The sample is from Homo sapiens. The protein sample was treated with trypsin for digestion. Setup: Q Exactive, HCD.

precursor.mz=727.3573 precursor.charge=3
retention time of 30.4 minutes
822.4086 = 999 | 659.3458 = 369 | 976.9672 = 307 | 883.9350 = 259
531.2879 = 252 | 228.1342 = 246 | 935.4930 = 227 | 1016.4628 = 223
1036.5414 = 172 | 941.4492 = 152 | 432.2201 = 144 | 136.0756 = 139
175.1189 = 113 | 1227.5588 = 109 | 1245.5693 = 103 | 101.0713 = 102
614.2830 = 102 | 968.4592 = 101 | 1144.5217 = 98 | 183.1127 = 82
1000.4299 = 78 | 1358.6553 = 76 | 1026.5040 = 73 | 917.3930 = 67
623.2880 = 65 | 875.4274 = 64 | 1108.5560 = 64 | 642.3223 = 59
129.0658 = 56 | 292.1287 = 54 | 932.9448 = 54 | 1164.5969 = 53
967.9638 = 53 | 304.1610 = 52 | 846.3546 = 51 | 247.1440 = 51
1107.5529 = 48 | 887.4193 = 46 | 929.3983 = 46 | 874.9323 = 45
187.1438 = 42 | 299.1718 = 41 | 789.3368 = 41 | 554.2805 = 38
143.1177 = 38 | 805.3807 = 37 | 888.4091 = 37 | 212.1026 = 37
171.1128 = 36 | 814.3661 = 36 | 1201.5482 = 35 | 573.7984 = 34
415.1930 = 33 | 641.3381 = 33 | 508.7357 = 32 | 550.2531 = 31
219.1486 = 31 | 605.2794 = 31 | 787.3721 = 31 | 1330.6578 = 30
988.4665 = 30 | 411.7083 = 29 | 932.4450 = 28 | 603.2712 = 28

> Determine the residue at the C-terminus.
R (arginine).

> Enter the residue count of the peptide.
Residues: 19.

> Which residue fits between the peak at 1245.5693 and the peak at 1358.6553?
Delta = 113.0860; match: leucine or isoleucine (L/I) (residue mass 113.0841).

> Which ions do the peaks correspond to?
175.1189 y_1
304.1610 y_2
432.2201 y_3
531.2879 y_4
659.3458 y_5
822.4086 y_6
411.7083 y_6^2
935.4930 y_7
1036.5414 y_8
1164.5969 y_9
883.9350 y_14^2
941.4492 y_15^2
976.9672 y_16^2
1026.5040 y_17^2
129.0658 b_2
228.1342 b_3
299.1718 b_4
887.4193 b_9
1016.4628 b_10
508.7357 b_10^2
1144.5217 b_11
1245.5693 b_12
623.2880 b_12^2
1358.6553 b_13
874.9323 b_16^2
415.1930 y_3-NH3
641.3381 y_5-H2O
642.3223 y_5-NH3
805.3807 y_6-NH3
573.7984 y_9-H2O^2
875.4274 y_14-NH3^2
932.4450 y_15-H2O^2
932.9448 y_15-NH3^2
967.9638 y_16-H2O^2
968.4592 y_16-NH3^2
1227.5588 b_12-H2O
614.2830 b_12-H2O^2
101.0713 a_2
988.4665 a_10
1330.6578 a_13
143.1177 int AV-CO
171.1128 int AV
292.1287 int YQ
136.0756 imm(Y)

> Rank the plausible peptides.
GAVADTRDTEQTLYQVQER - 99%

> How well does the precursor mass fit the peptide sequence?
Computed m/z 727.3575, giving -0.2 ppm error.